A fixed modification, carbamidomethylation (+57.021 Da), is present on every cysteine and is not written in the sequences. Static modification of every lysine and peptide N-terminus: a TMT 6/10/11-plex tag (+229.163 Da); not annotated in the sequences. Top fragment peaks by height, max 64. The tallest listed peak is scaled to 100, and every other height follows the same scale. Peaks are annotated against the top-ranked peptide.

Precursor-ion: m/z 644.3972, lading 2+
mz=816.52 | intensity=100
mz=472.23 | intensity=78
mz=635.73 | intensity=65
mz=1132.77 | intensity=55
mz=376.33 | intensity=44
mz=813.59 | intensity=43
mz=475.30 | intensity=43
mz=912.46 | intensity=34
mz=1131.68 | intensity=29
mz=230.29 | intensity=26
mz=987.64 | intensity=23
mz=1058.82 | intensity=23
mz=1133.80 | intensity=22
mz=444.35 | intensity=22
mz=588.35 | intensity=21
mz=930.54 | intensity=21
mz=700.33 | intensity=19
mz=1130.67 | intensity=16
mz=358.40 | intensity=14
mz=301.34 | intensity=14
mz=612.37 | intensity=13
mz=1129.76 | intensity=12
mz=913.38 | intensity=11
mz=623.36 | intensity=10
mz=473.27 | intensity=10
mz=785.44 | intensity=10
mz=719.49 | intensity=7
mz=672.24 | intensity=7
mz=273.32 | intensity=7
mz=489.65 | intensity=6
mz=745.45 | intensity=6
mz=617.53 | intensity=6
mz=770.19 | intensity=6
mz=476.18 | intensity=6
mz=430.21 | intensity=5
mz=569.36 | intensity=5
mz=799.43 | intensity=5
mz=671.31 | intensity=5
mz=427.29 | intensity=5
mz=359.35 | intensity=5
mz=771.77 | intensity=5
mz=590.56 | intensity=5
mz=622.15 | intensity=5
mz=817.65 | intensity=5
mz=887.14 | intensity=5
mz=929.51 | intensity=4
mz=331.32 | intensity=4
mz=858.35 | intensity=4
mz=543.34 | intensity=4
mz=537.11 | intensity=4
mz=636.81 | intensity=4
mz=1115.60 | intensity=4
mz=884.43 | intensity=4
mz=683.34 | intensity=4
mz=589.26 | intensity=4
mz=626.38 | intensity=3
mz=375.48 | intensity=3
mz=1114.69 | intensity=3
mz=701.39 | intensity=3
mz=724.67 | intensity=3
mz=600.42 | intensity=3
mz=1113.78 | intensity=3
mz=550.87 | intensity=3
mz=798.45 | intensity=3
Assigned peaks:
a1	273.32
b1	301.34
b2 or y1-H2O	358.40
y1	376.33
a3	444.35
b3	472.23
b3 isotope	473.27
y2	475.30
y2 isotope	476.18
b4	569.36
y3	588.35
y3 isotope	589.26
precursor-H2O 2+	635.73
b5-NH3	683.34
b5	700.33
b5 isotope	701.39
y4	719.49
a6	785.44
y5-H2O	798.45
y5-NH3	799.43
b6	813.59
y5	816.52
y5 isotope	817.65
b7	912.46
b7 isotope	913.38
y6	930.54
y7	987.64
Plausible peptides:
1) AGNPMIVK (confidence 0.99)
PTMs: only the fixed ones
Share of listed intensity explained: 65%
Bonds covered: 7 of 7
Protein: tRNA (adenine(58)-N(1))-methyltransferase (PAPYR_13462, A0ABQ8U6I9)
Residues: 171-178
Organism: Paratrimastix pyriformis
Measured neutral mass: 1286.780 Da
Order taken from the database: none

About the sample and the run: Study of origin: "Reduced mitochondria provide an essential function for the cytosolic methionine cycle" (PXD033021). The biological source of the sample is Paratrimastix pyriformis. Experimental condition: material: cells; tmt channels: differential centrifugation subcellular fractions (LOPIT). The digestion used trypsin. Instrument and fragmentation method: Orbitrap Fusion, CID. Fragments were measured at unit resolution, so match them within 0.5 m/z.